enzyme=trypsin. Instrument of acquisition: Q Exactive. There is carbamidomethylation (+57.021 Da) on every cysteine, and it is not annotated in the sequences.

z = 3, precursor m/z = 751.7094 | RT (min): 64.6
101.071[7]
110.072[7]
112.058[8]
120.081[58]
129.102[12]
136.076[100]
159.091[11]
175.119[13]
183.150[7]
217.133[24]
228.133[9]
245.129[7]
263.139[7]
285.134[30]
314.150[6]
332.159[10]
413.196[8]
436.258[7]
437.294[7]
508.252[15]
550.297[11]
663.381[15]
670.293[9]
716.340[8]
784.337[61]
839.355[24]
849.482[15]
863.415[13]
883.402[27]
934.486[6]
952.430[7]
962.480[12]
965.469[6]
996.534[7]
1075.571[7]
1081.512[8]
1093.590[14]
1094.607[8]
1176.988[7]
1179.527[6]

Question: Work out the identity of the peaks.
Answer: [(436.258, "y4"), (550.297, "y5"), (663.381, "y6"), (849.482, "y8"), (285.134, "b2"), (413.196, "b3"), (670.293, "b6"), (784.337, "b7"), (883.402, "b8"), (129.102, "y1-18"), (217.133, "int PF-28"), (228.133, "int IN"), (245.129, "int PF"), (263.139, "int VY"), (314.150, "int PFS-18"), (332.159, "int PFS"), (101.071, "Imm-Q"), (110.072, "Imm-H"), (120.081, "Imm-F"), (136.076, "Imm-Y")]

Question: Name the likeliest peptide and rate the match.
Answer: FHQAGENVYNPFSVINAFAK - 99%

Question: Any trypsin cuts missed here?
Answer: Missed sites: 0.

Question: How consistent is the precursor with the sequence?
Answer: The theoretical m/z is 751.7078, which gives an error of +2.2 ppm.

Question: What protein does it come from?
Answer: ATPase AAA (TPE_2685, S5ZR49, Treponema pedis), residues 268 to 287.

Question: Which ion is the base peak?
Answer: m/z 136.076 is identified as Imm-Y, representing the immonium ion of tyrosine.